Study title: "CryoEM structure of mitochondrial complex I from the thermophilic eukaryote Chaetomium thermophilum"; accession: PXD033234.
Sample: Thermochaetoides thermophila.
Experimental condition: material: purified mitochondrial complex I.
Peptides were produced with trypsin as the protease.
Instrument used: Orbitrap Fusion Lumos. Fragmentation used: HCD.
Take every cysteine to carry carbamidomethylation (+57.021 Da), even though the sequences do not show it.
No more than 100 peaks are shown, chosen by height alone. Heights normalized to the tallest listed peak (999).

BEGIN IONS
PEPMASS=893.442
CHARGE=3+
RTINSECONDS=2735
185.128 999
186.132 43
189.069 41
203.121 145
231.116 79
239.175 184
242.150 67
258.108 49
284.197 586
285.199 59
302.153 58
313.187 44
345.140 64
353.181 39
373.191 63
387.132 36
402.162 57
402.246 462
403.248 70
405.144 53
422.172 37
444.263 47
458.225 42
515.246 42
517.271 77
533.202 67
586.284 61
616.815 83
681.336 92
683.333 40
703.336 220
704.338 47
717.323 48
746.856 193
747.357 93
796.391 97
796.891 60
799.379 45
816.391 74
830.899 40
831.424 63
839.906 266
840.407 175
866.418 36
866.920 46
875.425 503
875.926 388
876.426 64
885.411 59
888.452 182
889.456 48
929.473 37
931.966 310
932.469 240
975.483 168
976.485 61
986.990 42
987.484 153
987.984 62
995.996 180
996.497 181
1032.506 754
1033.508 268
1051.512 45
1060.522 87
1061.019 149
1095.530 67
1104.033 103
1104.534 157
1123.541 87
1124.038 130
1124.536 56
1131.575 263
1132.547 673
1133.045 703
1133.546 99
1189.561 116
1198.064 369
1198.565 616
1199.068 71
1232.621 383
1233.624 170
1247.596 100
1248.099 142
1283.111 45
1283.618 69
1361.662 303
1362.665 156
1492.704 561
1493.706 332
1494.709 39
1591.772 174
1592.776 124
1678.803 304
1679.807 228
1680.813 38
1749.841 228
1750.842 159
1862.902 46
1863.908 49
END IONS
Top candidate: IAVMGSEQLASVMETVGSGKGEN(+0.98)GGLR
Estimated probability: 0.99
PTMs: deamidation on N23 | Matched intensity: 94% | Cleavages seen: 22 of 26 | Protein match: methylcrotonoyl-CoA carboxylase (CTHT_0013320, G0S1E6) | Location: 530-556 | Protein's organism: Chaetomium thermophilum | Measured neutral mass: 2677.304 Da | Stretches of unproven order: G21-E22, G24-R27
Fragment ions: y4 = 402.246, y5 = 517.271, y7 = 703.336, y8 = 831.424, y9 = 888.452, y10 = 975.483, y11 = 1032.506, y12 = 1131.575, y13 = 1232.621, y13++ = 616.815, y14 = 1361.662, y14++ = 681.336, y15 = 1492.704, y15++ = 746.856, y16 = 1591.772, y16++ = 796.391, y17 = 1678.803, y17++ = 839.906, y18 = 1749.841, y18++ = 875.425, y19++ = 931.966, y20++ = 995.996, y21++ = 1060.522, y22++ = 1104.033, y23++ = 1132.547, y24++ = 1198.064, y25++ = 1247.596, y26++ = 1283.111, b2 = 185.128, b3 = 284.197, b8 = 816.391, b9 = 929.473, y17-H2O++ = 830.899, y18-H2O++ = 866.418, y20-H2O++ = 986.990, y20-NH3++ = 987.484, y21-H2O++ = 1051.512, y23-H2O++ = 1123.541, y24-NH3++ = 1189.561, internal-MG = 189.069, internal-VM-CO = 203.121, internal-VM = 231.116, internal-QL = 242.150, internal-EQ = 258.108, internal-AVM = 302.153, internal-QLA = 313.187, internal-SEQ = 345.140, internal-GSEQ = 402.162, internal-MGSE = 405.144, internal-SEQL = 458.225, b2 iso1 = 186.132, b3 iso1 = 285.199, y4 iso1 = 403.248, y7 iso1 = 704.338, y15++ iso1 = 747.357, y16++ iso1 = 796.891, y17++ iso1 = 840.407, y18-H2O++ iso1 = 866.920, y18++ iso1 = 875.926, y18++ iso2 = 876.426, y9 iso1 = 889.456, y19++ iso1 = 932.469, y10 iso1 = 976.485, y20-NH3++ iso1 = 987.984, y20++ iso1 = 996.497, y11 iso1 = 1033.508, y21++ iso1 = 1061.019, y22++ iso1 = 1104.534, y23-H2O++ iso1 = 1124.038, y23-H2O++ iso2 = 1124.536, y23++ iso1 = 1133.045, y23++ iso2 = 1133.546, y24++ iso1 = 1198.565, y24++ iso2 = 1199.068, y13 iso1 = 1233.624, y25++ iso1 = 1248.099, y26++ iso1 = 1283.618, y14 iso1 = 1362.665, y15 iso1 = 1493.706, y15 iso2 = 1494.709, y16 iso1 = 1592.776, y17 iso1 = 1679.807, y17 iso2 = 1680.813, y18 iso1 = 1750.842